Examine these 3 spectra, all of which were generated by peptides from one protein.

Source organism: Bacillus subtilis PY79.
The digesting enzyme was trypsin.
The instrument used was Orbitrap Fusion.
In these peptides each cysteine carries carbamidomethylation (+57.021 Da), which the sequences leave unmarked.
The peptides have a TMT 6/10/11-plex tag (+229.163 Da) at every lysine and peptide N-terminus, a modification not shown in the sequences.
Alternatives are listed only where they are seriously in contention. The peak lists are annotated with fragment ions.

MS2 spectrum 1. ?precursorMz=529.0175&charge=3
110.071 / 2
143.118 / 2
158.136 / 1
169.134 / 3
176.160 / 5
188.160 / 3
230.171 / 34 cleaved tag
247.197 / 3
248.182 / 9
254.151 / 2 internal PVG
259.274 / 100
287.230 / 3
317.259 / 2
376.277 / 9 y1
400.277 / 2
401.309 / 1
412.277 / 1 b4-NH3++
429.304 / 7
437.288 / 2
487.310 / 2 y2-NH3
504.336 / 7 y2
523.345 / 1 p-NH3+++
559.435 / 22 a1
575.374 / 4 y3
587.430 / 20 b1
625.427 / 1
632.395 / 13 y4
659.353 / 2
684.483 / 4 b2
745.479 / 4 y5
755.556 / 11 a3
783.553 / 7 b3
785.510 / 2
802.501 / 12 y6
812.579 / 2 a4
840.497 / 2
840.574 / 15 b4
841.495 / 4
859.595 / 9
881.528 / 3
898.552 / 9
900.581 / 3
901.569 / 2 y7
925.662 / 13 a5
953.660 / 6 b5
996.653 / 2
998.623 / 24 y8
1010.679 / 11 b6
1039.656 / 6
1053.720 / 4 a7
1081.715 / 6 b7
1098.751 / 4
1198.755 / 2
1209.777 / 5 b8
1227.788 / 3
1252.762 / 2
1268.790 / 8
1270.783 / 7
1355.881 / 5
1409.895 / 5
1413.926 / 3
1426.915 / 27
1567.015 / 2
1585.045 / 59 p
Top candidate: KPVGLGAQK [secure, 99%]

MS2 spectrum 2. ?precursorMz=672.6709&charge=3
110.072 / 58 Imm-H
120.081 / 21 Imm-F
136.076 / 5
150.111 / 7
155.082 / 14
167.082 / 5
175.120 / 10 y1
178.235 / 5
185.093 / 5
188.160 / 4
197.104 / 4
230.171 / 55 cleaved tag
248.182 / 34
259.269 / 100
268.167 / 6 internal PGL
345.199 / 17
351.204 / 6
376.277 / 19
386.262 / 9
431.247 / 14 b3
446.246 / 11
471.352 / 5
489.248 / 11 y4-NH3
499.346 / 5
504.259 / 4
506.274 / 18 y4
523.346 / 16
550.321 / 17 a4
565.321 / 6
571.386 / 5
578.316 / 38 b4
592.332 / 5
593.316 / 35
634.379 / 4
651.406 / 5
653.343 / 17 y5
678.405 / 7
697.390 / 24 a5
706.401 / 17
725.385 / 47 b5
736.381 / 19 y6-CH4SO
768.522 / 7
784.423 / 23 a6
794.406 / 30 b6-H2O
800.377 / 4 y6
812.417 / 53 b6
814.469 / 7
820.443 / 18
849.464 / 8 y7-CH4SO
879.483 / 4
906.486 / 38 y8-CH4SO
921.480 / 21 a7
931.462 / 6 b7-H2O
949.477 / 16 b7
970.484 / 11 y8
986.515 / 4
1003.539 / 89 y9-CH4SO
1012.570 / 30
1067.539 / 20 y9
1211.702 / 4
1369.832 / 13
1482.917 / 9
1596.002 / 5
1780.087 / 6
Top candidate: GGSFFSHPGLM(ox)FPSFR [secure, 99%]

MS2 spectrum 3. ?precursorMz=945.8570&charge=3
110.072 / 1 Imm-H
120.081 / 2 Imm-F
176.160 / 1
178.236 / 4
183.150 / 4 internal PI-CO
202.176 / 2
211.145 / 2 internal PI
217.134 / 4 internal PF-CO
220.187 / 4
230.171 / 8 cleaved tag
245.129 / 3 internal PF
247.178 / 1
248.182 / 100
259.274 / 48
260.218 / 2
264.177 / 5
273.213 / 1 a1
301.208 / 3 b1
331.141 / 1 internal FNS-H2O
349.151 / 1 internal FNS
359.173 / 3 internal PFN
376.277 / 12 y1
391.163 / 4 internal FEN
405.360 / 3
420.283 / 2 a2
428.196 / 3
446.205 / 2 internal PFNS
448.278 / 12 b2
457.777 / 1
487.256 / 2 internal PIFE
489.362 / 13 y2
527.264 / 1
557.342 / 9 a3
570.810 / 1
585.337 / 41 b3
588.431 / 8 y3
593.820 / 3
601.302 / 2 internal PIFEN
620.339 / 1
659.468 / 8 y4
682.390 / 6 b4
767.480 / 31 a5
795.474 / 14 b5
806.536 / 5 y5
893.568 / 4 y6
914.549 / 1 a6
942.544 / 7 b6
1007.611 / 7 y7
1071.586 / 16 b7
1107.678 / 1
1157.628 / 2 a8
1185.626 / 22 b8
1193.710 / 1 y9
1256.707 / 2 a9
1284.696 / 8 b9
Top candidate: AFHPIFENVPFNSVNSFAVLK [secure, 99%]

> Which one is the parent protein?
Uncharacterized protein YfmG (yfmG, O34722).

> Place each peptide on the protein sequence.
KPVGLGAQK (141-149), AFHPIFENVPFNSVNSFAVLK (412-432), GGSFFSHPGLMFPSFR (433-448).

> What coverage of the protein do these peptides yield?
The coverage comes to 46 of 487 residues, or 9%.